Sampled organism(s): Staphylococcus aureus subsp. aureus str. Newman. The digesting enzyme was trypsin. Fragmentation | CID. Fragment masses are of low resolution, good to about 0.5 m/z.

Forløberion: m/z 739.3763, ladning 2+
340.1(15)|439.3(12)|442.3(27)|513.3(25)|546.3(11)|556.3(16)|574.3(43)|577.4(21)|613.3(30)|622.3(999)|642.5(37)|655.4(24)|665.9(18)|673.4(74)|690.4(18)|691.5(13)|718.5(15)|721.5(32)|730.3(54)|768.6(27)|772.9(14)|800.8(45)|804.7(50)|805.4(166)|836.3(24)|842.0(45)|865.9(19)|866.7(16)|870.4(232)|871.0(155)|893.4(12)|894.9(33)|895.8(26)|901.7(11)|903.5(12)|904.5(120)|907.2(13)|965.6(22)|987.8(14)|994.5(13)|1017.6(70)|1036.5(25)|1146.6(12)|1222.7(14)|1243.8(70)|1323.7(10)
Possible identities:
  FSPELVYEAWTK[+8.0142] [99%]
Modifications: a heavy SILAC label on K12
Elemental formula: C65[13C]6H100N12[15N]2O20
Precursor mass error: +0.0 ppm
Cleavages seen: 7 of 11
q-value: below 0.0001
Protein match: Activator of Hsp90 ATPase homologue 1/2-like C-terminal domain-containing protein (NWMN_2226, A0A0H3KIF7)
Location: 21-32
Species: Staphylococcus aureus
Observed mass: 1476.738 Da
Assigned peaks: 442.3 -> y3, 513.3 -> y4, 642.5 -> y5, 805.4 -> y6, 904.5 -> y7, 1017.6 -> y8, 1243.8 -> y10, 622.3 -> y10++, 574.3 -> b5, 673.4 -> b6, 836.3 -> b7, 965.6 -> b8, 1036.5 -> b9, 613.3 -> y10-H2O++, 556.3 -> b5-H2O, 655.4 -> b6-H2O